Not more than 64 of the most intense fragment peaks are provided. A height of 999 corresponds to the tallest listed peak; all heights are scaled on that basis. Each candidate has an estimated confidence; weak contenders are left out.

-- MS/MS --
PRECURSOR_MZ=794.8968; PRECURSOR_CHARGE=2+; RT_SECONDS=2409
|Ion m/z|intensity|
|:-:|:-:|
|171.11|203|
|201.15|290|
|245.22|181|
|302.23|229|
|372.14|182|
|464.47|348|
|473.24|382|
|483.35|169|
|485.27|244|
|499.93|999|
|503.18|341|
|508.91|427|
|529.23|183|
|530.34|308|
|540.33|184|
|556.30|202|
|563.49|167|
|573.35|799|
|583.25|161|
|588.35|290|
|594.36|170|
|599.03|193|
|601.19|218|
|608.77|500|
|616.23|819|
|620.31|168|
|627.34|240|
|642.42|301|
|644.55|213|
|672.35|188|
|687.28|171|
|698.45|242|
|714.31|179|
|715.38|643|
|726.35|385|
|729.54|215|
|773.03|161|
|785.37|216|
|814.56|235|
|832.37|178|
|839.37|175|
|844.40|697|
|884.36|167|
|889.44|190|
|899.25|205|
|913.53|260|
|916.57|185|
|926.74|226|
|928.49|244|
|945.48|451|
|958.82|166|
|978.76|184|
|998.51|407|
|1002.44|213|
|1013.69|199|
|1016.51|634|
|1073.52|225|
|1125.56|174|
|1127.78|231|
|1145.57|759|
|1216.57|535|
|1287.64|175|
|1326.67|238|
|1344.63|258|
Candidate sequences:
* M[Carbamidomethyl]AQDIVETAEAAGIL: uncertain, 55%
* MAQD[Carbamidomethyl]IVETAEAAGIL: outside chance, 15%
Same sequence; the site is what is uncertain.
Matched peaks, taking the likeliest candidate:
b(5)	616.23
y(6)	573.35
b(10)	1145.57
b(7)	844.40
b(6)	715.38
b(9)	1016.51
b(11)	1216.57
b(8)	945.48
b(9)-H2O	998.51
b(4)	503.18
a(5)	588.35
b(13)	1344.63
b(4)-H2O	485.27
b(8)-NH3	928.49
b(6)-NH3	698.45
b(13)-H2O	1326.67
y(3)	302.23
y(6)-NH3	556.30
y(2)	245.22
b(12)	1287.64
a(6)	687.28

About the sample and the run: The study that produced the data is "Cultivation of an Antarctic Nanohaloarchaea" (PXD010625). Sample details: run type: fraction series; organism: Candidatus Nanohaloarchaeum antarcticus with Halorubrum lacusprofundi (enrichment co-culture); material: cells (whole cell protein extract); extract: SDS-PAGE gel slice, in-gel trypsin digest; fraction: gel slice below 52 kDa. Peptides were generated by digestion with trypsin. Mass spectrometer: Orbitrap Fusion Lumos. The fragment scans are low resolution (about ±0.5 m/z).